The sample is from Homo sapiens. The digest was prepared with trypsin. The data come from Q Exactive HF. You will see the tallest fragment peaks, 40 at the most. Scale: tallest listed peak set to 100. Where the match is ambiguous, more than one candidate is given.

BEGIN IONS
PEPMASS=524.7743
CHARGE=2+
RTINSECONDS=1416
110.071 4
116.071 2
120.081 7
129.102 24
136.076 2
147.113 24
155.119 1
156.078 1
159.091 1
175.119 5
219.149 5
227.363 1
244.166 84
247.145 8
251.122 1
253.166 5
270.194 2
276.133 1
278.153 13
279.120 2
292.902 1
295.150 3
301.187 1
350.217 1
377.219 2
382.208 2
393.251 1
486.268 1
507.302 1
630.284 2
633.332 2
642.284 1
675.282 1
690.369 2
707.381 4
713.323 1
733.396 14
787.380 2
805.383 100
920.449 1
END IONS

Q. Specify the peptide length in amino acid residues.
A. 9 residues in total.

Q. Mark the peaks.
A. 147.113 y1, 244.166 y2, 270.194 b2, 486.268 b4, 633.332 b5, 805.383 b7, 129.102 y1-H2O, 253.166 b2-NH3, 382.208 b3-NH3, 787.380 b7-H2O, 120.081 immonium F

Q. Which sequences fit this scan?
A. LRESFGDPK
Confidence: 0.99